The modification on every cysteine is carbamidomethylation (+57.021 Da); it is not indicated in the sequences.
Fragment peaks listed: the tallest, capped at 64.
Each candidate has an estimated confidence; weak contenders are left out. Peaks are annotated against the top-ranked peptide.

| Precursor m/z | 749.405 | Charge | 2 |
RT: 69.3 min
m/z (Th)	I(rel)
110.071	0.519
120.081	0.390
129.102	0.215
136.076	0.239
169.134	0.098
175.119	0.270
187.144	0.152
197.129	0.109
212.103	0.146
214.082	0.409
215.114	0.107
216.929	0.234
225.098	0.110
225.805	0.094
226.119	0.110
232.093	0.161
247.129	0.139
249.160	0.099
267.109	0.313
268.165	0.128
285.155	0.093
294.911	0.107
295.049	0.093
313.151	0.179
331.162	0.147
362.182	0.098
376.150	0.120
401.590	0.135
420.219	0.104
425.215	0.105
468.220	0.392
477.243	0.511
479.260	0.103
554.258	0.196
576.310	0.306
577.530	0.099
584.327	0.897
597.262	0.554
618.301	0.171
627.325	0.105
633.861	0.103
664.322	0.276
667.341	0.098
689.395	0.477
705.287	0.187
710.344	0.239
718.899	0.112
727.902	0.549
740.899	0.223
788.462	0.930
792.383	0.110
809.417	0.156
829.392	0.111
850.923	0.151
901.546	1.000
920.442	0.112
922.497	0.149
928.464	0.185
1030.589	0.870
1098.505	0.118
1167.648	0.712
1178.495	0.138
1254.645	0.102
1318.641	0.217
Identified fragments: 175.119 y1 +R | 420.219 y4 +GST | 477.243 y5 +G | 576.310 y6 +V | 689.395 y7 +L | 788.462 y8 +V | 901.546 y9 +I | 1030.589 y10 +E | 1167.648 y11 +H | 584.327 y11 2+ | 633.861 y12 2+ +V | 232.093 b2 +[Carbamyl]-ST | 331.162 b3 +V | 468.220 b4 +H | 597.262 b5 +E | 710.344 b6 +I | 809.417 b7 +V | 922.497 b8 +L | 214.082 b2-H2O | 313.151 b3-H2O | 267.109 HE internal | 479.260 VHEI internal | 110.071 Imm-H
Peptide matches:
* [Carbamyl]-STVHEIVLVGGSTR (85%)
Molecular formula: C63H108N20O22; Cleavages seen: 10 of 13; Protein match: Transcriptional coregulator SSA1 (A0A0F7SQV1); Precursor neutral mass: 1496.795 Da; Residues the ladder does not order: S1-T2, G11-T13

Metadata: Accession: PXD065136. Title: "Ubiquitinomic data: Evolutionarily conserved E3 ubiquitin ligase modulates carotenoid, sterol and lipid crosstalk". Species: Phaffia rhodozyma. The sample: strain: CBS 6938; material: cells; time: 12 h culture; extract: K-ε-GG ubiquitin remnant peptide enrichment. Proteins were digested with trypsin. Fragmentation: HCD; instrument: Q Exactive HF-X.